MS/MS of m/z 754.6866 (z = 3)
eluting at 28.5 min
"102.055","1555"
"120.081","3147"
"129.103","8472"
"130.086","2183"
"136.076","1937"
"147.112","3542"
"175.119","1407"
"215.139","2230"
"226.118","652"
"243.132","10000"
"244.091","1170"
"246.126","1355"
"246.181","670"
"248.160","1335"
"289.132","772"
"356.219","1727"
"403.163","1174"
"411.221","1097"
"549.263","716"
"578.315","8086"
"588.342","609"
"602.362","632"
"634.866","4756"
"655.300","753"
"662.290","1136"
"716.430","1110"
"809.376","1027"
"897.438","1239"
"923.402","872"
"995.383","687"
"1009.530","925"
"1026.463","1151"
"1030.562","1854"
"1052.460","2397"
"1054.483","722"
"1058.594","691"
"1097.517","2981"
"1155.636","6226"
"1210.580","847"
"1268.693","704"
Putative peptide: KC(+57.02)IEMFNEIAENKEDYTK
Chance of being right: 99%
Runners-up: nothing close
Elemental formula: C97H152N24O34S2 | Matched intensity: 45% | Cleavages seen: 12 of 17 | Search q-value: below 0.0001 | Stretches of unproven order: K1-C2, I3-M5, N12-K13, E14-D15
Fragment matches: Imm-E at 102.06, Imm-F at 120.08, y1-H2O at 129.10, y1-NH3 at 130.09, Imm-Y at 136.08, y1 at 147.11, y2 at 248.16, b2 at 289.13, int C(+57.02)IE at 403.16, y3 at 411.22, y9++ at 549.26, y5 at 655.30, b5 at 662.29, b6 at 809.38, y7 at 897.44, b7 at 923.40, y8 at 1026.46, b8 at 1052.46, y9 at 1097.52, y10 at 1210.58

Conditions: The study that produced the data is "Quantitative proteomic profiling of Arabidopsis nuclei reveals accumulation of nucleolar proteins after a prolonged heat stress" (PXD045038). Taxon: Arabidopsis thaliana. The study asks how heat stress changes the nuclear proteome of Arabidopsis seedlings. Nuclei were isolated from 15-day-old Col-0 seedlings at 22 °C, after 37 °C for 4 h or 24 h, and after 24 h recovery at 22 °C, with three biological replicates each, and analysed by label-free quantification. Recorded for this sample: strain: Col-0; material: seedling nuclei; time: 15-day-old seedlings; medium: MS medium with 1% sucrose; extract: nuclear protein extract. The digest was prepared with trypsin. These spectra were measured on Q Exactive Plus.